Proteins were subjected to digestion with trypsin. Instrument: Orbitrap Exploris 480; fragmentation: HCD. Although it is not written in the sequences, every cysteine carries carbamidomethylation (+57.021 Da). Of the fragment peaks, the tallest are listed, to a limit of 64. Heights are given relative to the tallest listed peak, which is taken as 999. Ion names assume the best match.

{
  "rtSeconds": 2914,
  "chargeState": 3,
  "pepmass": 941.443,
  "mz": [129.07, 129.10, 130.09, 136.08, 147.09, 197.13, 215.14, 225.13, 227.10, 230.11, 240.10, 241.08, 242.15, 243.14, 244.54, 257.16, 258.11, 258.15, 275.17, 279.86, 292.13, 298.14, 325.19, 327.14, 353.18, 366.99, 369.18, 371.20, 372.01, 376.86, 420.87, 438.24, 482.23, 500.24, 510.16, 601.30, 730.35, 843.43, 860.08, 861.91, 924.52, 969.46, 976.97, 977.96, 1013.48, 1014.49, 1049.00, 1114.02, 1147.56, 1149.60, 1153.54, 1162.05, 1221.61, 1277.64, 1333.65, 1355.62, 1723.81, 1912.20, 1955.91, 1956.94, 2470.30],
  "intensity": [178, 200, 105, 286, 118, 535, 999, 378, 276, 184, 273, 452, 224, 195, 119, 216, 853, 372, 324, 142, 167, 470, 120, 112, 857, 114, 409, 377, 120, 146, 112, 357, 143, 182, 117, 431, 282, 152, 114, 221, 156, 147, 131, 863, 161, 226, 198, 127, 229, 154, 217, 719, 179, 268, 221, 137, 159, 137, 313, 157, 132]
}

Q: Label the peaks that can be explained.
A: y2+ +QK (275.17), y3+ +Y (438.24), y4+ +Y (601.30), y5+ +E (730.35), y6+ +I (843.43), y15++ (977.96), y16++ +A (1013.48), y17++ +A (1049.00), y19++ +PE (1162.05), b2+ +EI (243.14), b3+ +Q (371.20), b4+ +E (500.24), y1-H2O+ (129.10), y1-NH3+ (130.09), y2-H2O+ (257.16), y2-NH3+ (258.15), y19-NH3++ (1153.54), b2-H2O+ (225.13), b3-H2O+ (353.18), b4-H2O+ (482.23), a2+ (215.14), EP internal (227.10), QE-CO internal (230.11), QE-H2O internal (240.10), IQ internal (242.15), QE internal (258.11), YQ internal (292.13), PEA internal (298.14), YY internal (327.14), PEAA internal (369.18), imm Y (136.08)

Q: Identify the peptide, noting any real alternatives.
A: EIQEPEAAPQSNHNFWTIEYYQK
Match probability: 99%
Other possibilities: n/a

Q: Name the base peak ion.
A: The signal at m/z 215.14 is annotated a2+: the first 2 residues (EI), charge 1+, minus CO.

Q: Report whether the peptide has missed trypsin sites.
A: No, none.

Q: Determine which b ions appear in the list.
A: b2, b3 and b4.